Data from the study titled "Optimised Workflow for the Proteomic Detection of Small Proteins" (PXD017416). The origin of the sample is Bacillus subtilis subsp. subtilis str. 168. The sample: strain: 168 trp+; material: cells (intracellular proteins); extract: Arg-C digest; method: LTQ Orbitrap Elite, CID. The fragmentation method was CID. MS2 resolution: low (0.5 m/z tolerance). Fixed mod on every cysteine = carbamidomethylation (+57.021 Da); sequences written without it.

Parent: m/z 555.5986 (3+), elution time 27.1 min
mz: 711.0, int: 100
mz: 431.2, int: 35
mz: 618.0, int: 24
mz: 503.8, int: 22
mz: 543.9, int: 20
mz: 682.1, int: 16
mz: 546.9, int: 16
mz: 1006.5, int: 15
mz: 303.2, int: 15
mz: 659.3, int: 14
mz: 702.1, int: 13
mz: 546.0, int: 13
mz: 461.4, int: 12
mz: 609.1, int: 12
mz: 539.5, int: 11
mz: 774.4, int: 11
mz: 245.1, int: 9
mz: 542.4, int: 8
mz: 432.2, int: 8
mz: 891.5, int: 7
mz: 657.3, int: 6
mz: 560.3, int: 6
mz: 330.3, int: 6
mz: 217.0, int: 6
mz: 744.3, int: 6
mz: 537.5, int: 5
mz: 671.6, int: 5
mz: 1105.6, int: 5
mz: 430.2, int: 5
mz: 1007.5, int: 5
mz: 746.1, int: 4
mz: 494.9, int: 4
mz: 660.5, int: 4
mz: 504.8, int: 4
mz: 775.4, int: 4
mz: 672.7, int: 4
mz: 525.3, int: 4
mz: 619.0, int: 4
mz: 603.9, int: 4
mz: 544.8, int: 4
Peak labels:
mz,ion
303.2,y3 +GAR
431.2,y4 +Q
560.3,y5 +E
659.3,y6 +V
330.3,y6 2+
774.4,y7 +D
461.4,y8 2+ +F
711.0,y13 2+
245.1,b2 +DE
430.2,b4 +GQ
657.3,b6 +KV
744.3,b7 +S
891.5,b8 +F
1006.5,b9 +D
503.8,b9 2+
1105.6,b10 +V
618.0,b11 2+ +E
682.1,b12 2+ +Q
746.1,b14 2+ +GA
217.0,a2
702.1,y13-H2O 2+ or b13-NH3 2+
432.2,y4 13C
660.5,y6 13C
1007.5,b9 13C
Possible peptides: {"DEGQKVSFDVEQGAR": 0.99}
Mods: none
Molecular formula: C69H109N21O27
Theoretical neutral mass: 1663.7802 Da
Error: -3.7 ppm
Cleavages seen: 10 of 14
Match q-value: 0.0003
Source protein: Cold shock protein CspC (cspC, P39158)
Protein positions: 42-56
Taxon: Bacillus subtilis
Observed mass: 1663.774 Da